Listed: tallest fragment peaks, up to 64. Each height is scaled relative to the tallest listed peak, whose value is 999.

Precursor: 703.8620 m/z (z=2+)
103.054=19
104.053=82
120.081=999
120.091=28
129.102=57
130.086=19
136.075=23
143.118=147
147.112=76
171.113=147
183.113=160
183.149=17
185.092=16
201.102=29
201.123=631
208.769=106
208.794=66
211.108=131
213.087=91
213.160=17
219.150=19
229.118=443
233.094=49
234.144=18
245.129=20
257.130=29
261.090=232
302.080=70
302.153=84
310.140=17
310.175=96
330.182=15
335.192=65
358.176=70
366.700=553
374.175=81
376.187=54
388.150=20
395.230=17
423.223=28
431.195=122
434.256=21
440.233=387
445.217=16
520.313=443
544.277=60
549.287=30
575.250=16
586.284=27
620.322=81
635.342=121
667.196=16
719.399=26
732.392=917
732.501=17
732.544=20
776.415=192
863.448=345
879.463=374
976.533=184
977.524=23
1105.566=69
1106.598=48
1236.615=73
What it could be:
1. AVMELSGVADVTSK | 99%
Formula: C59H103N15O22S
Theoretical neutral mass: 1405.7123 Da
Mass error: -2.0 ppm
Cleavages seen: 12 of 13
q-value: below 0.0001
Source protein: Small ribosomal subunit protein uS5 (rpsE, A0A3Q8CWZ7)
Order taken from the database: A1-V2
Fragment matches: imm M at 104.053 | y1-H2O+ at 129.102 | y1-NH3+ at 130.086 | a2+ at 143.118 | y1+ at 147.112 | b2+ at 171.113 | y2+ at 234.144 | b3+ at 302.153 | y3+ at 335.192 | internal MEL at 374.175 | y9-H2O++ at 423.223 | b4+ at 431.195 | y4+ at 434.256 | b5+ at 544.277 | y5+ at 549.287 | y6+ at 620.322 | y7+ at 719.399 | y8+ at 776.415 | y9+ at 863.448 | y10+ at 976.533 | y11+ at 1105.566 | y12+ at 1236.615

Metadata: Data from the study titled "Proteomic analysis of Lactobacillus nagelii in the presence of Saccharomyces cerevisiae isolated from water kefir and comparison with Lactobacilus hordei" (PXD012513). Experimental condition: organism: Liquorilactobacillus hordei; strain: TMW 1.1822; material: whole culture cells; treatment: none (single culture); time: 10 hour; medium: water kefir medium. Digestion: trypsin. The measurements used Q Exactive HF as the mass spectrometer and HCD for fragmentation.